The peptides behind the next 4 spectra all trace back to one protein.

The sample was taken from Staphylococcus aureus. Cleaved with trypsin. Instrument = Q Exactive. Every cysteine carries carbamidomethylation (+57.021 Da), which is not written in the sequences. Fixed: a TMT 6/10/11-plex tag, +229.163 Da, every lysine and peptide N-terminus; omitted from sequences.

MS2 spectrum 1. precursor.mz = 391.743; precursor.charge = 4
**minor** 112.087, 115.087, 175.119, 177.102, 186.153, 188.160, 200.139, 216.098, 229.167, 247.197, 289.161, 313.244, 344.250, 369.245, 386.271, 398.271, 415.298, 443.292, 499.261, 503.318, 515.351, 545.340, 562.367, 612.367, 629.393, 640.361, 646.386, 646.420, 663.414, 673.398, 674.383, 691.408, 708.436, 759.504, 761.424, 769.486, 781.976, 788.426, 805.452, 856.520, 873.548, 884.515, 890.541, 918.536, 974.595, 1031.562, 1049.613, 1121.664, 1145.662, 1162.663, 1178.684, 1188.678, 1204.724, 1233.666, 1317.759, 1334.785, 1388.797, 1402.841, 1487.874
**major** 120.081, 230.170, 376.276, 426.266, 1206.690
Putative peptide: RGFTNINRK [confident, 99%]
Annotated peaks: 112.09 Imm-R-NH3, 120.08 Imm-F, 230.17 intact tag, 376.28 y1, 386.27 b1, 415.30 a2, 426.27 b2-NH3, 443.29 b2, 515.35 y2-NH3, 562.37 a3, 629.39 y3-NH3, 646.42 y3, 663.41 a4, 673.40 b4-H2O, 674.38 b4-NH3, 691.41 b4, 759.50 y4, 788.43 b5-NH3, 805.45 b5, 856.52 y5-NH3, 873.55 y5, 890.54 a6, 918.54 b6, 974.60 y6, 1121.66 y7, 1178.68 y8, 1188.68 b8

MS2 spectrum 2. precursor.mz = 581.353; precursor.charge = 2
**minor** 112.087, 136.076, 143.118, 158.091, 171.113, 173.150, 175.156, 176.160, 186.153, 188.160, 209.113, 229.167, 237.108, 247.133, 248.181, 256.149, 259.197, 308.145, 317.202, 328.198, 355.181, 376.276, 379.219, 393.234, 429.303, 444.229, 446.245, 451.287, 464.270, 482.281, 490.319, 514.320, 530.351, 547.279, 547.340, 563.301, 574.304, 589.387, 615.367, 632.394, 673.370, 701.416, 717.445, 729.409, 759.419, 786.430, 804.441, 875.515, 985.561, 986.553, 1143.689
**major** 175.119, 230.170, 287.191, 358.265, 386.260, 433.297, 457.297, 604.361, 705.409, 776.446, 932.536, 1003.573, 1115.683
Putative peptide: GVATGNGK [confident, 99%]
Annotated peaks: 143.12 int(VA-CO), 171.11 int(VA), 230.17 intact tag, 259.20 a1, 287.19 b1, 358.27 a2, 376.28 y1, 386.26 b2, 429.30 a3, 433.30 y2, 457.30 b3, 547.34 y3, 604.36 y4, 615.37 b5, 701.42 a6, 705.41 y5, 729.41 b6, 759.42 y6-NH3, 776.45 y6, 786.43 b7, 875.52 y7

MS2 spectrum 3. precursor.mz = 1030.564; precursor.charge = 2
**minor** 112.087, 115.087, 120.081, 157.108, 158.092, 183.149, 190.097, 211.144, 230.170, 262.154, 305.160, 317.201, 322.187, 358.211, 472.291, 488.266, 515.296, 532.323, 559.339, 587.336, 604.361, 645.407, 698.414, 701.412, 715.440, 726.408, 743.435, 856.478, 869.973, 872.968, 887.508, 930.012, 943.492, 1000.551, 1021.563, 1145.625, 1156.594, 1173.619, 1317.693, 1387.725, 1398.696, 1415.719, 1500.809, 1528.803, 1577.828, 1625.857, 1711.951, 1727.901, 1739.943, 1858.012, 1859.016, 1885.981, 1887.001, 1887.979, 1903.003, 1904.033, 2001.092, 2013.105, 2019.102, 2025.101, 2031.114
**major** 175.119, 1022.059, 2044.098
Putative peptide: SGGGVRPGFEGGQLPLFR [confident, 99%]
Annotated peaks: 112.09 Imm-R-NH3, 120.08 Imm-F, 157.11 y1-H2O, 158.09 y1-NH3, 175.12 y1, 183.15 int(LP-CO), 211.14 int(LP), 230.17 intact tag, 305.16 y2-NH3, 317.20 b1, 322.19 y2, 358.21 int(PLF), 488.27 b4, 515.30 y4-NH3, 532.32 y4, 559.34 a5, 587.34 b5, 645.41 y5, 715.44 a6, 726.41 b6-NH3, 743.44 b6, 869.97 b16 2+, 887.51 y8, 1021.56 prec-H2O 2+, 1022.06 prec-NH3 2+, 1145.63 a10, 1156.59 b10-NH3, 1173.62 b10, 1317.69 y12, 1387.73 a13, 1398.70 b13-NH3, 1415.72 b13, 1500.81 a14, 1528.80 b14, 1625.86 b15

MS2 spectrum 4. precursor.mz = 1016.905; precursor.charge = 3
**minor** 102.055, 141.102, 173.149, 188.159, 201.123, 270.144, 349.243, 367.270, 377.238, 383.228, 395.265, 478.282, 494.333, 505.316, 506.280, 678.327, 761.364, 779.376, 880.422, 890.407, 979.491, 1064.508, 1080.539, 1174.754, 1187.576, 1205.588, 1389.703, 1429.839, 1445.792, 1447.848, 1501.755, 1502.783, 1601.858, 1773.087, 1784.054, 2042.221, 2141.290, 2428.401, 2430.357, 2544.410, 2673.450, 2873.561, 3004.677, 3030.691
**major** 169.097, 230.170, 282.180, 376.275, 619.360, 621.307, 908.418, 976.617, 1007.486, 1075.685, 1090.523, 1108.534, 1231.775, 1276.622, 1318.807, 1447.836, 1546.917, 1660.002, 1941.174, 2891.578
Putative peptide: FEDGTEVTPALLVESGVVKNEK [confident, 99%]
Annotated peaks: 102.06 Imm-E, 141.10 int(PA-CO), 169.10 int(PA), 201.12 int(VT), 230.17 intact tag, 270.14 int(TPA), 282.18 int(PAL), 349.24 a1, 376.28 y1, 377.24 b1, 383.23 int(TPAL), 395.27 int(PALL), 478.28 a2, 494.33 int(PALLV), 505.32 y2, 506.28 b2, 619.36 y3, 621.31 b3, 678.33 b4, 761.36 b5-H2O, 779.38 b5, 880.42 a6, 890.41 b6-H2O, 908.42 b6, 976.62 y4, 979.49 a7, 1007.49 b7, 1075.69 y5, 1080.54 a8, 1090.52 b8-H2O, 1108.53 b8, 1174.75 y6, 1187.58 b9-H2O, 1205.59 b9, 1231.78 y7, 1276.62 b10, 1318.81 y8, 1389.70 b11, 1429.84 y9-H2O, 1447.85 y9, 1502.78 b12, 1546.92 y10, 1601.86 b13, 1660.00 y11, 1773.09 y12, 1941.17 y14, 2042.22 y15, 2141.29 y16, 2428.40 y19, 2430.36 b19, 2544.41 b20, 2673.45 b21

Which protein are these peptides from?
Large ribosomal subunit protein uL15 (rplO, P0A0F5).

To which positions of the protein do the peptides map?
GVATGNGK (22-29), SGGGVRPGFEGGQLPLFR (42-59), RGFTNINRK (64-72), FEDGTEVTPALLVESGVVKNEK (85-106).

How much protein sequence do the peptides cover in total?
A total of 57 of 146 residues (39%).